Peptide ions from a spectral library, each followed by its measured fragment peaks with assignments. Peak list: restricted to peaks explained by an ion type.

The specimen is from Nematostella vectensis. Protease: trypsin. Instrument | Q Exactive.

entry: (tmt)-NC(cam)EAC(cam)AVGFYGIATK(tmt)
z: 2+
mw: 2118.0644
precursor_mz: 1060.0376
peak_list:
  - {mass: 120.081, abundance: 5, ion: "imm(F)"}
  - {mass: 136.075, abundance: 7, ion: "imm(Y)"}
  - {mass: 230.169, abundance: 100, ion: "intact tag"}
  - {mass: 316.217, abundance: 5, ion: "a1"}
  - {mass: 344.212, abundance: 13, ion: "b1"}
  - {mass: 376.274, abundance: 40, ion: "y1"}
  - {mass: 476.246, abundance: 6, ion: "a2"}
  - {mass: 477.322, abundance: 29, ion: "y2"}
  - {mass: 504.242, abundance: 8, ion: "b2"}
  - {mass: 548.358, abundance: 31, ion: "y3"}
  - {mass: 605.289, abundance: 10, ion: "a3"}
  - {mass: 633.283, abundance: 26, ion: "b3"}
  - {mass: 661.443, abundance: 7, ion: "y4"}
  - {mass: 676.325, abundance: 5, ion: "a4"}
  - {mass: 704.321, abundance: 16, ion: "b4"}
  - {mass: 718.463, abundance: 20, ion: "y5"}
  - {mass: 836.355, abundance: 11, ion: "a5"}
  - {mass: 864.350, abundance: 26, ion: "b5"}
  - {mass: 881.526, abundance: 18, ion: "y6"}
  - {mass: 907.391, abundance: 9, ion: "a6"}
  - {mass: 935.387, abundance: 38, ion: "b6"}
  - {mass: 1006.463, abundance: 5, ion: "a7"}
  - {mass: 1028.593, abundance: 7, ion: "y7"}
  - {mass: 1034.455, abundance: 32, ion: "b7"}
  - {mass: 1085.613, abundance: 37, ion: "y8"}
  - {mass: 1091.476, abundance: 16, ion: "b8"}
  - {mass: 1184.684, abundance: 12, ion: "y9"}
  - {mass: 1210.552, abundance: 6, ion: "a9"}
  - {mass: 1238.545, abundance: 15, ion: "b9"}
  - {mass: 1255.719, abundance: 9, ion: "y10"}
  - {mass: 1401.605, abundance: 9, ion: "b10"}
  - {mass: 1415.751, abundance: 9, ion: "y11"}
  - {mass: 1458.629, abundance: 16, ion: "b11"}
  - {mass: 1486.785, abundance: 7, ion: "y12"}
  - {mass: 1571.706, abundance: 7, ion: "b12"}
  - {mass: 1642.751, abundance: 5, ion: "b13"}
Conf.: 99%

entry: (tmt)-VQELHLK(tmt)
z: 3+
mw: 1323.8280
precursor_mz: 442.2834
peak_list:
  - {mass: 101.071, abundance: 5, ion: "imm(Q)"}
  - {mass: 102.055, abundance: 7, ion: "imm(E)"}
  - {mass: 110.071, abundance: 100, ion: "imm(H)"}
  - {mass: 223.154, abundance: 5, ion: "int. LH-28"}
  - {mass: 230.169, abundance: 20, ion: "intact tag"}
  - {mass: 251.149, abundance: 5, ion: "int. LH"}
  - {mass: 301.243, abundance: 1, ion: "a1"}
  - {mass: 329.237, abundance: 3, ion: "b1"}
  - {mass: 359.245, abundance: 1, ion: "y1-17"}
  - {mass: 376.274, abundance: 47, ion: "y1"}
  - {mass: 457.295, abundance: 3, ion: "b2"}
  - {mass: 489.357, abundance: 55, ion: "y2"}
  - {mass: 558.343, abundance: 3, ion: "a3"}
  - {mass: 586.337, abundance: 11, ion: "b3"}
  - {mass: 626.416, abundance: 28, ion: "y3"}
  - {mass: 671.426, abundance: 7, ion: "a4"}
  - {mass: 699.420, abundance: 24, ion: "b4"}
  - {mass: 808.485, abundance: 4, ion: "a5"}
  - {mass: 836.478, abundance: 7, ion: "b5"}
Conf.: 99%